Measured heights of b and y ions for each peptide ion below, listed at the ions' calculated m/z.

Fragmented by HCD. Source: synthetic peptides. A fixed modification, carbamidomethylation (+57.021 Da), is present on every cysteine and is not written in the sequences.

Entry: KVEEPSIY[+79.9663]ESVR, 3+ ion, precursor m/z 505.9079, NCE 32
175.119 (150) [y1]
228.171 (20) [b2]
274.187 (50) [y2]
292.158 (20) [b5^2+]
357.213 (40) [b3]
361.219 (260) [y3]
392.216 (20) [b7^2+]
423.691 (170) [y6^2+]
486.256 (280) [b4]
490.262 (330) [y4]
515.734 (60) [y8^2+]
583.309 (30) [b5]
670.341 (330) [b6]
733.292 (999) [y5]
783.425 (150) [b7]
846.376 (180) [y6]
933.408 (100) [y7]
1026.454 (20) [b8]

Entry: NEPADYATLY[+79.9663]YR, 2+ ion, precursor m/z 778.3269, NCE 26
175.119 (20) [y1]
244.093 (120) [b2]
338.182 (40) [y2]
341.146 (20) [b3]
581.212 (100) [y3]
656.784 (999) [y10^2+]
690.273 (20) [b6]
694.296 (70) [y4]
721.305 (20) [y11^2+]
761.310 (30) [b7]
795.344 (210) [y5]
866.381 (180) [y6]
1029.444 (130) [y7]
1144.471 (130) [y8]
1215.508 (60) [y9]
1312.561 (290) [y10]

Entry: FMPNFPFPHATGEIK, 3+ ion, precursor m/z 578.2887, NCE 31
147.113 (263) [y1]
260.197 (456) [y2]
279.116 (263) [b2]
378.206 (88) [y7^2+]
426.732 (473) [y8^2+]
446.261 (53) [y4]
500.267 (140) [y9^2+]
547.309 (193) [y5]
548.793 (631) [y10^2+]
558.260 (18) [b9^2+]
618.346 (350) [y6]
622.327 (736) [y11^2+]
679.349 (210) [y12^2+]
727.875 (736) [y13^2+]
755.405 (175) [y7]
852.457 (911) [y8]
999.526 (175) [y9]
1096.579 (999) [y10]
1243.647 (158) [y11]

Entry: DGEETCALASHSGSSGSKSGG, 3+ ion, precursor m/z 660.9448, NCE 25
173.056 (120) [b2]
220.093 (20) [y3]
302.098 (350) [b3]
348.188 (20) [y4]
431.141 (190) [b4]
474.212 (70) [y11^2+]
492.241 (40) [y6]
517.729 (200) [y12^2+]
532.189 (80) [b5]
553.247 (549) [y13^2+]
579.273 (60) [y7]
586.238 (20) [b11^2+]
609.789 (320) [y14^2+]
645.308 (410) [y15^2+]
666.305 (40) [y8]
692.219 (20) [b6]
701.781 (10) [b14^2+]
723.327 (50) [y9]
725.323 (689) [y16^2+]
763.256 (40) [b7]
775.847 (999) [y17^2+]
810.359 (60) [y10]
840.368 (769) [y18^2+]
876.340 (60) [b8]
904.889 (90) [y19^2+]
933.400 (10) [y20^2+]
947.418 (40) [y11]
1034.450 (30) [y12]
1105.487 (10) [y13]

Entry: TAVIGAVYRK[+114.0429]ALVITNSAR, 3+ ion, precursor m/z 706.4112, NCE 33
173.092 (290) [b2]
175.119 (40) [y1]
272.160 (240) [b3]
333.188 (10) [y3]
385.245 (20) [b4]
442.266 (10) [b5]
447.231 (20) [y4]
513.303 (10) [b6]
548.279 (70) [y5]
661.363 (110) [y6]
671.899 (30) [y11^2+]
753.431 (90) [y12^2+]
760.431 (100) [y7]
802.965 (90) [y13^2+]
838.484 (170) [y14^2+]
866.995 (999) [y15^2+]
873.515 (70) [y8]
923.536 (609) [y16^2+]
944.552 (30) [y9]
973.071 (220) [y17^2+]
1008.589 (20) [y18^2+]
1186.690 (10) [y10]

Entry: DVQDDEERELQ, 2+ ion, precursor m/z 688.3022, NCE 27
147.076 (819) [y1]
215.103 (420) [b2]
260.160 (180) [y2]
343.161 (200) [b3]
389.203 (20) [y3]
458.188 (60) [b4]
545.304 (220) [y4]
558.726 (100) [b9^2+]
573.215 (60) [b5]
581.255 (340) [y9^2+]
615.268 (10) [b10^2+]
674.347 (260) [y5]
702.258 (20) [b6]
803.389 (250) [y6]
918.416 (380) [y7]
987.401 (90) [b8]
1033.443 (999) [y8]
1116.444 (340) [b9]
1161.502 (430) [y9]
1229.528 (480) [b10]

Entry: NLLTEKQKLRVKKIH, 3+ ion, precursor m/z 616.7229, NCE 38
156.077 (999) [y1]
228.134 (290) [b2]
269.161 (160) [y2]
341.218 (80) [b3]
397.256 (50) [y3]
511.353 (30) [y8^2+]
525.351 (20) [y4]
575.383 (40) [y9^2+]
624.419 (10) [y5]
639.430 (110) [y10^2+]
703.951 (70) [y11^2+]
754.475 (220) [y12^2+]
780.520 (30) [y6]
790.504 (30) [b13^2+]
811.017 (180) [y13^2+]
847.046 (10) [b14^2+]
893.604 (30) [y7]
1021.699 (50) [y8]
1149.758 (40) [y9]

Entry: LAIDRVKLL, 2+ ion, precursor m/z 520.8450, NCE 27
132.102 (40) [y1]
185.128 (290) [b2]
245.186 (290) [y2]
298.213 (30) [b3]
373.281 (50) [y3]
398.756 (140) [b7^2+]
413.239 (30) [b4]
428.784 (230) [y7^2+]
455.298 (999) [b8^2+]
464.303 (380) [y8^2+]
472.349 (20) [y4]
569.341 (40) [b5]
628.450 (60) [y5]
668.409 (80) [b6]
743.477 (170) [y6]
796.504 (480) [b7]
856.561 (320) [y7]
909.588 (60) [b8]
927.599 (150) [y8]

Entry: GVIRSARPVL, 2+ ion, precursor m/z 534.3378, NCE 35
132.102 (150) [y1]
157.097 (300) [b2]
231.170 (50) [y2]
270.181 (100) [b3]
328.223 (300) [y3]
370.730 (999) [b7^2+]
399.751 (100) [y7^2+]
419.256 (100) [b8^2+]
426.282 (200) [b4]
456.293 (100) [y8^2+]
468.791 (300) [b9^2+]
484.324 (100) [y4]
513.314 (100) [b5]
555.361 (200) [y5]
584.352 (150) [b6]
642.393 (849) [y6]
740.453 (150) [b7]

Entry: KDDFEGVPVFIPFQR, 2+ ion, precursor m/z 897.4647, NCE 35
175.119 (90) [y1]
244.129 (80) [b2]
359.156 (80) [b3]
506.225 (30) [b4]
547.299 (280) [y4]
635.267 (50) [b5]
660.383 (50) [y5]
692.289 (40) [b6]
791.357 (150) [b7]
807.451 (70) [y6]
906.520 (30) [y7]
1003.572 (999) [y8]
1102.641 (40) [y9]
1134.547 (10) [b10]
1159.662 (170) [y10]
1247.631 (10) [b11]
1288.705 (50) [y11]
1435.773 (20) [y12]

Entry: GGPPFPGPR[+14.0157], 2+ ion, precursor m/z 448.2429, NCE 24
212.103 (60) [b3]
286.187 (80) [y2]
309.156 (20) [b4]
342.695 (30) [y6^2+]
343.209 (10) [y3]
391.221 (999) [y7^2+]
440.262 (190) [y4]
456.224 (70) [b5]
587.330 (50) [y5]
684.383 (370) [y6]

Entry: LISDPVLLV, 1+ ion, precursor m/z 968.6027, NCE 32
227.175 (490) [b2]
231.170 (30) [y2]
314.207 (60) [b3]
344.254 (60) [y3]
429.234 (340) [b4]
526.287 (150) [b5]
540.376 (300) [y5]
625.356 (999) [b6]
655.403 (30) [y6]
738.440 (539) [b7]
851.524 (100) [b8]